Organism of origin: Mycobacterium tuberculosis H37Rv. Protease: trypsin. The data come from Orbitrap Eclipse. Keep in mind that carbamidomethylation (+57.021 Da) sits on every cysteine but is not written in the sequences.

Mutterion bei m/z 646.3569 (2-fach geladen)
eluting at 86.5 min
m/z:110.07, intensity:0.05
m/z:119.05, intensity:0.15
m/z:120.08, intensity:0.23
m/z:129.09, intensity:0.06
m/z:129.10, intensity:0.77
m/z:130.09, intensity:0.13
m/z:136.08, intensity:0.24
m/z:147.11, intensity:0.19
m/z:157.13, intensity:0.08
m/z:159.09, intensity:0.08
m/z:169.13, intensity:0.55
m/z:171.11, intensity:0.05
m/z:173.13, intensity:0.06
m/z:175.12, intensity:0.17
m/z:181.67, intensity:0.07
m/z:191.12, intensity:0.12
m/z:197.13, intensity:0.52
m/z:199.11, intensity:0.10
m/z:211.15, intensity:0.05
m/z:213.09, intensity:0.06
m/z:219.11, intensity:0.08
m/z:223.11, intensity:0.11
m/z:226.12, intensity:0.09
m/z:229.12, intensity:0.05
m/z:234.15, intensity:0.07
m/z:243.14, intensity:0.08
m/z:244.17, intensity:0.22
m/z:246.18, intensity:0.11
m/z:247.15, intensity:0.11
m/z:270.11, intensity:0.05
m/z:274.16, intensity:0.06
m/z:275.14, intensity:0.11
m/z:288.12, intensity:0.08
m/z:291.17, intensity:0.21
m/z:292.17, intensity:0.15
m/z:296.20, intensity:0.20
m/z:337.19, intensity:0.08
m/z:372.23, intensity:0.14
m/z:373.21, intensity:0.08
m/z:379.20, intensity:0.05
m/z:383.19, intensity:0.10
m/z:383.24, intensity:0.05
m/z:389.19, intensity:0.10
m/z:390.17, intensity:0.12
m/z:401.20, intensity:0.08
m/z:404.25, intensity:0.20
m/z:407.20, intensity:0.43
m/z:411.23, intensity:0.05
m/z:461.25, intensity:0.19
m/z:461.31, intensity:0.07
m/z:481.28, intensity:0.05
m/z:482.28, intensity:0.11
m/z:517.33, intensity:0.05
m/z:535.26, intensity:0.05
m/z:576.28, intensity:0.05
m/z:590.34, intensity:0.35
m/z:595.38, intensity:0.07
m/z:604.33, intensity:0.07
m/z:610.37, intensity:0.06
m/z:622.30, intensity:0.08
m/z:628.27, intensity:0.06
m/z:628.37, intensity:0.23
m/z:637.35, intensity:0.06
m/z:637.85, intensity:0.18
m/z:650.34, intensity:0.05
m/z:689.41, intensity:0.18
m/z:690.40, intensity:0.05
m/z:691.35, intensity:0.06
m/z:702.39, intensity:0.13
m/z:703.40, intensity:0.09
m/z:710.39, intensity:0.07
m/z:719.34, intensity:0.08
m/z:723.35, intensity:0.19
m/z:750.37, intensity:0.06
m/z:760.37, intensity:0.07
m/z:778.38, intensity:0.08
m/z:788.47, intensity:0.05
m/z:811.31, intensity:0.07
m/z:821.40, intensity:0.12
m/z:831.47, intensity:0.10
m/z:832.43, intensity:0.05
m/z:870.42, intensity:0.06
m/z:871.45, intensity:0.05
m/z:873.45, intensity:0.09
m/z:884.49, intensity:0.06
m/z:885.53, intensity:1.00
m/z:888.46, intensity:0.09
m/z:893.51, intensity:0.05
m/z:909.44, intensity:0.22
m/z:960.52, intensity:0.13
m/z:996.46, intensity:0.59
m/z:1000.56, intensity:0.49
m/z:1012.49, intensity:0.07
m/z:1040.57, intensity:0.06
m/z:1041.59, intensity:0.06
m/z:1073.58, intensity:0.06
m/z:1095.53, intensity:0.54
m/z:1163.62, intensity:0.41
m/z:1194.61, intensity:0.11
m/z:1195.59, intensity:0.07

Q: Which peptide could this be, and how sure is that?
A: KYDPVVWLGSK (very high, 99%)

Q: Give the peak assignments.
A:
129.10,y1-H2O
130.09,y1-NH3
136.08,imm(Y)
147.11,y1
159.09,imm(W)
234.15,y2
274.16,b2-H2O
275.14,b2-NH3
291.17,y3
292.17,b2
296.20,internal-PVV
379.20,a3
389.19,b3-H2O
390.17,b3-NH3
404.25,y4
407.20,b3
411.23,internal-DPVV
482.28,internal-PVVW
590.34,y5
637.85,prec-NH3++
689.41,y6
702.39,b6
788.47,y7
871.45,b7-NH3
885.53,y8
888.46,b7
1000.56,y9
1040.57,b9-H2O
1163.62,y10

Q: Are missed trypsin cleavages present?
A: 1 missed: after K1.

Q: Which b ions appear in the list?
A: b2, b3, b6 and b7.

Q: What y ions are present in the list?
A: y1, y2, y3, y4, y5, y6, y7, y8, y9 and y10.